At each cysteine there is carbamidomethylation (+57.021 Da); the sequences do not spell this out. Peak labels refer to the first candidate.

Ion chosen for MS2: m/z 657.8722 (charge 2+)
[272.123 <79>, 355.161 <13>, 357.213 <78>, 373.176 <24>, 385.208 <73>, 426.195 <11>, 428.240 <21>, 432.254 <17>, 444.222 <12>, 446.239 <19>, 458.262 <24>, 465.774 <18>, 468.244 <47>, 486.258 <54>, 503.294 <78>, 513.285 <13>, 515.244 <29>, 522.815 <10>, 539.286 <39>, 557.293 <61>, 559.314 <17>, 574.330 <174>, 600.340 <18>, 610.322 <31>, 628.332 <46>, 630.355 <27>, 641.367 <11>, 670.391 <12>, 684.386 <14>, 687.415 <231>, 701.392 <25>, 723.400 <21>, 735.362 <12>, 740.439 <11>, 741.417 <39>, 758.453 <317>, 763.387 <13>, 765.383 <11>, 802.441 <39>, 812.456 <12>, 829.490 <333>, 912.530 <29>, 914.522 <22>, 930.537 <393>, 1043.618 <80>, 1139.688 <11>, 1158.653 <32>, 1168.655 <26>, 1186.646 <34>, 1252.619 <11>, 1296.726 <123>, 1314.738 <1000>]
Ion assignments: 432.254 = y3; 503.294 = y4; 574.330 = y5; 687.415 = y6; 758.453 = y7; 829.490 = y8; 930.537 = y9; 465.774 = y9²⁺; 1043.618 = y10; 1158.653 = y11; 272.123 = b2; 385.208 = b3; 486.258 = b4; 557.293 = b5; 628.332 = b6; 741.417 = b7; 812.456 = b8; 670.391 = y6-NH3; 740.439 = y7-H2O; 912.530 = y9-H2O; 468.244 = b4-H2O; 539.286 = b5-H2O; 610.322 = b6-H2O; 723.400 = b7-H2O; 357.213 = a3; 458.262 = a4; 600.340 = a6; 1314.738 = precursor
Rank 1: (fo)-KDITAALAAERK (confidence 0.85); K(fo)DITAALAAERK (confidence 0.05)
These differ only in where the modification sits.
Calculated mass: 1313.7303 Da; Error: -0.4 ppm; Backbone bonds with an ion: 9 of 11; Taxon: Mus musculus; Neutral mass: 1313.730 Da

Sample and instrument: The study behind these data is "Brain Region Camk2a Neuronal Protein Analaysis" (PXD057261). The sample was prepared from Mus musculus. Brain tissue sonicated in urea/SDS lysis buffer, lipid and nucleic acid removal, pre-clearing, enrichment of azide-labelled proteins on DBCO agarose beads, digestion, desalting; nanoElute C18 25 cm, 32 min gradient, timsTOF Pro DDA-PASEF. Recorded for this sample: extract: BONCAT-labelled protein enrichment (DBCO beads). The digestion used trypsin. Spectrometer: timsTOF Pro.